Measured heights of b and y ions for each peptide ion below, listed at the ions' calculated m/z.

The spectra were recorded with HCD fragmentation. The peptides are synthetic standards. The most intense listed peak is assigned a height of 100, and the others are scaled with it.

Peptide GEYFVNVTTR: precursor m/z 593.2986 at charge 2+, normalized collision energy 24
175.119	4	y1
187.071	26	b2
276.167	8	y2
345.201	2	y6++
350.135	49	b3
377.214	30	y3
418.735	6	y7++
476.283	15	y4
497.203	17	b4
500.267	45	y8++
590.326	89	y5
596.271	11	b5
689.394	100	y6
710.314	2	b6
809.383	4	b7
836.462	79	y7
910.430	1	b8
999.526	34	y8

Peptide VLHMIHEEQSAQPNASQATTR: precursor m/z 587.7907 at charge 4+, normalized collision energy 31
175.119	38	y1
213.160	13	b2
276.167	10	y2
350.219	22	b3
377.214	33	y3
430.726	7	b7++
448.251	95	y4
473.241	45	y9++
481.259	17	b4
495.247	22	b8++
559.277	95	b9++
562.607	8	b15+++
576.310	82	y5
602.793	58	b10++
616.305	8	y12++
623.301	8	y17+++
634.304	7	b17+++
638.311	37	b11++
663.342	100	y6
666.981	6	y18+++
680.334	13	y13++
702.340	64	b12++
734.379	72	y7
750.362	9	y20+++
809.377	7	y15++
848.422	24	y8
945.475	34	y9
989.487	9	b8
1117.546	7	b9
1275.615	8	b11

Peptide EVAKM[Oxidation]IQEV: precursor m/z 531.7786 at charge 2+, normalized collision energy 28
118.086	34	y1
229.118	100	b2
247.129	14	y2
300.155	2	b3
344.689	3	b6++
375.187	5	y3
408.718	6	b7++
473.239	7	b8++
575.286	5	b5
688.370	12	b6
763.402	9	y6
816.428	25	b7
834.439	37	y7
945.471	12	b8

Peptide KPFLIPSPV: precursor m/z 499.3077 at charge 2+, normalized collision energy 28
215.139	100	y2
226.155	3	b2
302.171	5	y3
373.223	2	b3
399.224	10	y4
440.768	1	b8++
486.307	9	b4
512.308	4	y5
599.392	38	b5
696.444	3	b6
783.476	58	b7

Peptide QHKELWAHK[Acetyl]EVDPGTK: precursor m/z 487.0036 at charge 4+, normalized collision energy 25
147.113	2	y1
201.621	6	y4++
248.160	2	y2
259.134	1	y5++
305.182	2	y3
402.235	100	y4
437.223	1	y11+++
443.895	4	b10+++
458.243	7	y8++
474.917	1	y12+++
476.918	1	b11+++
515.260	18	b12+++
515.765	4	b8++
517.262	5	y5
526.772	2	y9++
560.630	2	y14+++
562.291	6	y10++
606.316	5	y15+++
616.330	5	y6
655.330	8	y11++
665.339	3	b10++
711.872	2	y12++
714.873	2	b11++
745.373	4	y7
772.386	2	b12++
776.394	1	y13++

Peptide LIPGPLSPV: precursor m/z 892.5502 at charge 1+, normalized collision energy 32
215.139	8	y2
227.175	2	b2
302.171	7	y3
478.302	3	b5
512.308	13	y5
569.329	3	y6
591.386	1	b6
666.382	100	y7
678.419	4	b7
779.466	2	y8

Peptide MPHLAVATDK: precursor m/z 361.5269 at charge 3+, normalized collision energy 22
147.113	6	y1
217.616	2	y4++
240.125	3	b4++
262.140	7	y2
267.150	2	y5++
275.644	6	b5++
302.669	1	y6++
363.187	12	y3
366.159	8	b3
427.740	22	y8++
434.225	26	y4
476.267	100	y9++
479.243	5	b4
533.293	12	y5
550.281	12	b5
604.330	10	y6
649.349	3	b6
717.414	15	y7
854.473	2	y8

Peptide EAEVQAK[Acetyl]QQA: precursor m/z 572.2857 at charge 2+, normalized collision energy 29
201.087	100	b2
218.114	60	y2
330.130	94	b3
346.172	41	y3
399.703	15	b7++
429.198	31	b4
463.733	6	b8++
472.246	2	y8++
516.278	35	y4
557.257	30	b5
587.315	16	y5
628.294	38	b6
715.373	13	y6
798.399	31	b7
814.442	7	y7
926.458	14	b8

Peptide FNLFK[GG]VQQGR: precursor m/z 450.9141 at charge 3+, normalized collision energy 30
175.119	11	y1
232.140	27	y2
262.119	76	b2
294.167	2	y5++
360.199	62	y3
375.203	27	b3
415.236	19	y6++
488.258	100	y4
488.770	33	y7++
522.271	3	b4
545.312	17	y8++
587.326	99	y5
764.409	7	b5
829.464	34	y6
863.477	3	b6
976.532	15	y7

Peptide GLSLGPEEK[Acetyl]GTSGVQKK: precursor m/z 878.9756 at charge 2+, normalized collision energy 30
147.113	14	y1
171.113	15	b2
258.145	48	b3
275.208	12	y2
403.266	13	y3
502.335	6	y4
559.356	8	y5
646.388	15	y6
665.354	82	y12++
693.865	100	y13++
750.407	45	y14++
793.923	36	y15++
804.457	47	y8
974.563	23	y9
1103.605	26	y10
1232.648	6	y11
1329.701	51	y12
1386.722	61	y13

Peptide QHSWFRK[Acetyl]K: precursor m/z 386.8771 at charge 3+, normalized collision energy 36
147.113	14	y1
266.125	4	b2
310.698	11	y4++
317.218	28	y2
403.737	13	y5++
421.706	5	b6++
447.253	19	y6++
473.319	27	y3
515.783	2	y7++
620.388	100	y4
806.467	15	y5
842.406	3	b6
893.499	17	y6